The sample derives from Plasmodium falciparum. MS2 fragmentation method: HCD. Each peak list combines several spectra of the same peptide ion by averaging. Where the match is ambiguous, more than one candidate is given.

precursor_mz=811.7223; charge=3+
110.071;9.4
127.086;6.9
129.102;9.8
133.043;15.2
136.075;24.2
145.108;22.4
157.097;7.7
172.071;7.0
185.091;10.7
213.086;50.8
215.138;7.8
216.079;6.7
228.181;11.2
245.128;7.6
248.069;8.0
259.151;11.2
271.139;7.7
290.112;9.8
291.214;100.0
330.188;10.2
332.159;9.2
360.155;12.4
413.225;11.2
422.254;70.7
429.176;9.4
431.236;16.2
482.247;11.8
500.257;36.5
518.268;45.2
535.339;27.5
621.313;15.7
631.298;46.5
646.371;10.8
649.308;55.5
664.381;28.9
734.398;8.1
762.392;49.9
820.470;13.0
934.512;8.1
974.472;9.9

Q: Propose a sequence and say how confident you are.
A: (itraq4)-NATSMLPDFSC(cam)MNGVEIMK(itraq4)
Confidence in the match: 0.99
Close rivals: none in contention

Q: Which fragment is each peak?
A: 129.102 (int(GV-CO)), 133.043 (imm(C(cam))), 145.108 (cleaved tag), 157.097 (int(GV)), 172.071 (int(NG)), 185.091 (int(PD-CO)), 213.086 (int(PD)), 245.128 (int(ML)), 248.069 (int(SC(cam))), 259.151 (b(1)), 271.139 (int(NGV)), 291.214 (y(1)), 330.188 (b(2)), 332.159 (int(SML)), 360.155 (int(PDF)), 413.225 (b(3)-H2O), 422.254 (y(2)), 431.236 (b(3)), 500.257 (b(4)-H2O), 518.268 (b(4)), 535.339 (y(3)), 621.313 (a(5)), 631.298 (b(5)-H2O), 646.371 (y(4)-H2O), 649.308 (b(5)), 664.381 (y(4)), 734.398 (a(6)), 762.392 (b(6)), 820.470 (y(6)), 934.512 (y(7)), 974.472 (b(8))